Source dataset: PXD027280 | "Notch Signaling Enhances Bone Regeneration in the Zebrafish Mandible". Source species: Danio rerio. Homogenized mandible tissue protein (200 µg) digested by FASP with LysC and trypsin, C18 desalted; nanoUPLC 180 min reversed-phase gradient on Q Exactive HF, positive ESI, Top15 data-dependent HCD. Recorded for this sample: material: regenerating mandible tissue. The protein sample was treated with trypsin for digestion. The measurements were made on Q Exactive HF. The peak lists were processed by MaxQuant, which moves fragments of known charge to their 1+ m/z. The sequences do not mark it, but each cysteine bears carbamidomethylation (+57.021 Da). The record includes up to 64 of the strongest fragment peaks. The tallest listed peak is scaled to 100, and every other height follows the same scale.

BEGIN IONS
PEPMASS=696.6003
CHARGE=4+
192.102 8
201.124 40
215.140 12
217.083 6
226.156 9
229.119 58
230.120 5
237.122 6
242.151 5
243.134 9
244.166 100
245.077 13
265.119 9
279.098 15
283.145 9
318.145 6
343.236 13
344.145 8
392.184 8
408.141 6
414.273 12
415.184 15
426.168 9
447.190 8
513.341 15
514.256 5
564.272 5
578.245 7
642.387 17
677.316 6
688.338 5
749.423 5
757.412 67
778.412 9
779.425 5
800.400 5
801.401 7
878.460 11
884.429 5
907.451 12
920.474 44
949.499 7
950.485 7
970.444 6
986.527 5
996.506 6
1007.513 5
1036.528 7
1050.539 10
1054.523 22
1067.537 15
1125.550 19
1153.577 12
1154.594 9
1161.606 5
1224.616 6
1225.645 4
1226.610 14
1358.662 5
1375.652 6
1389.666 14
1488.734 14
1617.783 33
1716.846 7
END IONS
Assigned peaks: 244.166 (y2) | 343.236 (y3) | 414.273 (y4) | 513.341 (y5) | 642.387 (y6) | 757.412 (y7) | 920.474 (y8) | 1067.537 (y9) | 229.119 (b2) | 392.184 (b3) | 564.272 (b5) | 1375.652 (b12) | 688.338 (b12^2) | 1488.734 (b13) | 1617.783 (b14) | 1716.846 (b15) | 226.156 (y2-H2O) | 800.400 (b14-H2O^2) | 201.124 (a2) | 215.140 (internal IE-CO) | 217.083 (internal ED-CO) | 243.134 (internal IE) | 245.077 (internal ED) | 265.119 (internal YT) | 279.098 (internal YD) | 344.145 (internal DEV) | 408.141 (internal YDE) | 415.184 (internal EDGL) | 426.168 (internal FYD)
Candidate: VEYTAFEDGLHLIEVFYDEVAVPK
Chance of being right: 99%
Alternatives: n/a
Modifications: none | Elemental formula: C131H191N27O40 | Explained intensity: 67% | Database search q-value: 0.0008 | Taxon: Danio rerio